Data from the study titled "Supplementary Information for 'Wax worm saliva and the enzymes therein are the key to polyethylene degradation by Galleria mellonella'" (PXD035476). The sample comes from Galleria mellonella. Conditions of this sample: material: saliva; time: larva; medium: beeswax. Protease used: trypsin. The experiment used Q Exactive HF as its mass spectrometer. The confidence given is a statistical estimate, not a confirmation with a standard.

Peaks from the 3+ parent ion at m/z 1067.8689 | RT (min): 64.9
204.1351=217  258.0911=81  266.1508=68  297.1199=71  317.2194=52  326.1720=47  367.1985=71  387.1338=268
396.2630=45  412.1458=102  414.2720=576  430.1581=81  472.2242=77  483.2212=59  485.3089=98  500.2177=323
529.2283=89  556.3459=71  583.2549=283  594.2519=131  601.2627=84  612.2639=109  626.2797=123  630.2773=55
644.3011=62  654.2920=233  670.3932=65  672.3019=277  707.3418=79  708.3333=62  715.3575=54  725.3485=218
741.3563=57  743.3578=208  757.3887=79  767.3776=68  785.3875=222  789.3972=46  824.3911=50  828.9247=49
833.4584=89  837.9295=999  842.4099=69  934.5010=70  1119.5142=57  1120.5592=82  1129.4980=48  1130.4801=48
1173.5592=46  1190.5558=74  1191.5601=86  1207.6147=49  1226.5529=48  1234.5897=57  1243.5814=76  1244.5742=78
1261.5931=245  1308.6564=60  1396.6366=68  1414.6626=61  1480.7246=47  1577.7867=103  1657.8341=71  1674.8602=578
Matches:
#1 EGQDVTIPC[Carbamidomethyl]EITAIPPATTSWTYNAAPIGK (prob. 0.99)
PTMs: carbamidomethylation on C9 | Molecular formula: C142H221N35O47S | Explained intensity: 70% | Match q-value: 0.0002 | Measured neutral mass: 3200.585 Da | Order not shown by the fragments: E1-D4, P8-E10, I11-A13, A17-T18, G29-K30
Identified fragments: {"837.9295": "y16++", "1674.8602": "y16+", "414.2720": "y4+", "500.2177": "int. IPC[Carbamidomethyl]E", "672.3019": "int. PC[Carbamidomethyl]EITA", "387.1338": "int. PC[Carbamidomethyl]E", "725.3485": "b7-H2O+", "204.1351": "y2+", "743.3578": "b7+", "612.2639": "b6-H2O+", "1577.7867": "y15+", "412.1458": "b4-H2O+", "485.3089": "y5+", "833.4584": "y8+", "529.2283": "b5+", "601.2627": "int. PC[Carbamidomethyl]EIT", "1120.5592": "y10+", "430.1581": "b4+", "258.0911": "int. PC[Carbamidomethyl]", "472.2242": "int. TIPC[Carbamidomethyl]", "297.1199": "b3-H2O+", "367.1985": "int. PPAT", "556.3459": "y6+", "1657.8341": "y16-NH3+", "934.5010": "y9+", "266.1508": "int. PPA", "1396.6366": "b13-H2O+", "670.3932": "y7+", "644.3011": "int. PATTSW", "1414.6626": "b13+", "1308.6564": "y12+", "630.2773": "b6+", "317.2194": "y3+", "828.9247": "y16-H2O++", "1207.6147": "y11+", "1129.4980": "b10+", "1480.7246": "y14+", "789.3972": "y15++", "396.2630": "y4-H2O+"}